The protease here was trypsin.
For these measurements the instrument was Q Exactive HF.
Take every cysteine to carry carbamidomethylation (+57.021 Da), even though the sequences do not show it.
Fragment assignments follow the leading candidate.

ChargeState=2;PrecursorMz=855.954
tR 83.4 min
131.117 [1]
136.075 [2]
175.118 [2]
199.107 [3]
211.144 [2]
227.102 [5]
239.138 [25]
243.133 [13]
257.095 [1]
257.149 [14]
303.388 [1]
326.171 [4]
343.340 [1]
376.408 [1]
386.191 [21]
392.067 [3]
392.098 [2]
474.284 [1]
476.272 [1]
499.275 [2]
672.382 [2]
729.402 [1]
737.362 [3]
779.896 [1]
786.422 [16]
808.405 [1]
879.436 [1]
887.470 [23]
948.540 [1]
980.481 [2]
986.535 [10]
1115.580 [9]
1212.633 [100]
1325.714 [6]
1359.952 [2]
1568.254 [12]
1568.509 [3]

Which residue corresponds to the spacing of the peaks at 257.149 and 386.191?
The difference is 129.042, which corresponds to glutamate (E), residue mass 129.043.

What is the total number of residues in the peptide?
Length: 15 residues.

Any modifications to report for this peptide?
Yes. Modification(s): acetylation on the N-terminus.

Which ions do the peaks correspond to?
y1 = 175.118; internal PT = 199.107; internal LP = 211.144; internal PE = 227.102; b2-H2O = 239.138; internal IE = 243.133; b2 = 257.149; internal PEV = 326.171; b3 = 386.191; y3 = 474.284; b4 = 499.275; y5 = 672.382; y6 = 729.402; y7 = 786.422; y8 = 887.470; y9 = 986.535; y10 = 1115.580; y11 = 1212.633; y12 = 1325.714

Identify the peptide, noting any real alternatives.
[+42.0106]-TIELPEVTGGPTWIR [almost certain]
Probably mixed in: LCYVALDFEQEM[+15.9949]ATAASSSSLEK, 3+, precursor 856.06. Ions: y4 = 476.272; y7 = 737.362; y8 = 808.405; y9 = 879.436; y10 = 980.481